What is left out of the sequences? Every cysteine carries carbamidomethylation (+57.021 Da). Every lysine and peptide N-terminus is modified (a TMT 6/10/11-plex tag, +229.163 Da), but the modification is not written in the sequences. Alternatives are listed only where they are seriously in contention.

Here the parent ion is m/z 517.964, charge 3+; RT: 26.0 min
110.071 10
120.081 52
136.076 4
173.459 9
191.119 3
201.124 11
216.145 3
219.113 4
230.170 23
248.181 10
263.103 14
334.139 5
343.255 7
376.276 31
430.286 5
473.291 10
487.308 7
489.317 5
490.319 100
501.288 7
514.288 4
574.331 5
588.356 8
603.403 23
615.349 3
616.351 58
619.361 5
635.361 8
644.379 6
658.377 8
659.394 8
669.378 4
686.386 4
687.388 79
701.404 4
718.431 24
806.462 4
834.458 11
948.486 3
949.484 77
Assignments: 120.081 [Imm-F], 191.119 [int. AF-CO], 219.113 [int. AF], 230.170 [cleaved tag], 263.103 [int. FD], 334.139 [int. AFD], 343.255 [b_1], 376.276 [y_1], 430.286 [b_2], 473.291 [y_2-NH3], 487.308 [b_3], 490.319 [y_2], 588.356 [a_4], 603.403 [y_3], 616.351 [b_4], 659.394 [a_5], 669.378 [b_5-H2O], 687.388 [b_5], 701.404 [y_4-NH3], 718.431 [y_4], 806.462 [a_6], 834.458 [b_6], 949.484 [b_7]
Peptide call: LSGEAFDINK
Match probability: 99%
Alternative assignments: none in contention
Share of listed intensity explained: 84%
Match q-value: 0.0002
From protein: Gem-associated protein 5 (GEMIN5, Q8TEQ6)
Protein positions: 515-524
Protein's organism: Homo sapiens
Residues whose order the peaks leave open: none

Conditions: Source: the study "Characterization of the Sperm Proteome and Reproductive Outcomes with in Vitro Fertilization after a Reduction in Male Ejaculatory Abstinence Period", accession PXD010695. The analysed material came from Homo sapiens. Recorded for this sample: material: sperm from semen; clinical group: normal. The peptides come from proteins digested with trypsin. The fragmentation method was HCD, and the measurements were made on Orbitrap Fusion.